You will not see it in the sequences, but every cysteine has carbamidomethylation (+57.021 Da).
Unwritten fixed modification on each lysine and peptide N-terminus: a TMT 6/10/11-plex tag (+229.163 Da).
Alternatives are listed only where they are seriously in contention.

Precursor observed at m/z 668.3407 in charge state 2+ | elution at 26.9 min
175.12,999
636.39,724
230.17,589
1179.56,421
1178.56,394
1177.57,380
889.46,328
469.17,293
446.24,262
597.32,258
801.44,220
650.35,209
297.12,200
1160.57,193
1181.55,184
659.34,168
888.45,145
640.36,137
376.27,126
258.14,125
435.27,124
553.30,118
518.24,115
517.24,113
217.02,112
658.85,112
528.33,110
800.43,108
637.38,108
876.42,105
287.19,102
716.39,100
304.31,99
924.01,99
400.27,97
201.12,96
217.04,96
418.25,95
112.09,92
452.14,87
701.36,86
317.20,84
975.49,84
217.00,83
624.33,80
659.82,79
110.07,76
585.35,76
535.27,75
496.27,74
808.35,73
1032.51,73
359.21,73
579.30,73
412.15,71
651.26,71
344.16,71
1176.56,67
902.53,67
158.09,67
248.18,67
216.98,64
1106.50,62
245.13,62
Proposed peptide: GLQGMCVGER
Reliability: confident, 99%
Molecular formula: C51[13C]4H95N16[15N]O17S2
Monoisotopic mass: 1334.6638 Da
Precursor mass error: +2.3 ppm
Backbone bonds with an ion: 9 of 9
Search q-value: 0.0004
Neutral mass: 1334.667 Da
Assigned peaks: {"175.12": "y1", "808.35": "y7", "287.19": "b1", "400.27": "b2", "528.33": "b3", "585.35": "b4", "716.39": "b5", "876.42": "b6", "975.49": "b7", "1032.51": "b8", "158.09": "y1-NH3", "344.16": "y3-NH3", "659.82": "precursor-NH3++", "112.09": "immonium R-NH3", "230.17": "intact tag"}

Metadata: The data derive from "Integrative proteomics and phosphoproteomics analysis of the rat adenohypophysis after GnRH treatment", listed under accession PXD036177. Derived from Rattus norvegicus. Experimental condition: material: adenohypophysis; multiplexed conditions: negative control and GnRH (gonadorelin) treated. Protease for the digest: trypsin. Instrument and fragmentation method: Q Exactive HF, HCD.